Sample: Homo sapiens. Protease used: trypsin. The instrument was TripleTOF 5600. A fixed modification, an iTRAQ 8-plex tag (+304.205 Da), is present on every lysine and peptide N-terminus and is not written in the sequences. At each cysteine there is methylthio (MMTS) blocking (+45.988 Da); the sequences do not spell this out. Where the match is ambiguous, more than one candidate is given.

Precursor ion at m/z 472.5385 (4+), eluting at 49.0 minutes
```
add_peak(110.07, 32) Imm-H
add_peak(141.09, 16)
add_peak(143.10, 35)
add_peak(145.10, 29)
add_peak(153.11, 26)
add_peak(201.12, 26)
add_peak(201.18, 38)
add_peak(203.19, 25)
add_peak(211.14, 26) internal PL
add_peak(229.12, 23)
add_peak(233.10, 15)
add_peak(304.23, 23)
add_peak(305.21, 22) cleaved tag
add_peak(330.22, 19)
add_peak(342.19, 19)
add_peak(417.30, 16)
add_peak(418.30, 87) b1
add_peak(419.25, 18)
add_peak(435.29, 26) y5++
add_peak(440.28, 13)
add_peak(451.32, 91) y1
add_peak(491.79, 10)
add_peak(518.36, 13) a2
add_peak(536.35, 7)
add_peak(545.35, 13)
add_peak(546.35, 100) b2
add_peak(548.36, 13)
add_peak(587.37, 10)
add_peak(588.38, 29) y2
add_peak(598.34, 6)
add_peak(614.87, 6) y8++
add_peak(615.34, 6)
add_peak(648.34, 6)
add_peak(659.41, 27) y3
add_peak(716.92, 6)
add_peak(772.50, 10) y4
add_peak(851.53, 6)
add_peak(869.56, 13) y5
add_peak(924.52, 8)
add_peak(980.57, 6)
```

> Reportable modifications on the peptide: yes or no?
Negative.

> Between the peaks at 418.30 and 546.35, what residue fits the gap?
The distance between the peaks is 128.05, which fits the residue mass of glutamine (Q), 128.06.

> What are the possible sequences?
LQIVEMPLAHK [99%]

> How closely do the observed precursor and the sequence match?
Compared with the calculated m/z (472.5391), the error amounts to -1.3 ppm.

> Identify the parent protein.
Serpin H1 (SERPINH1, P50454), residues 253 to 263.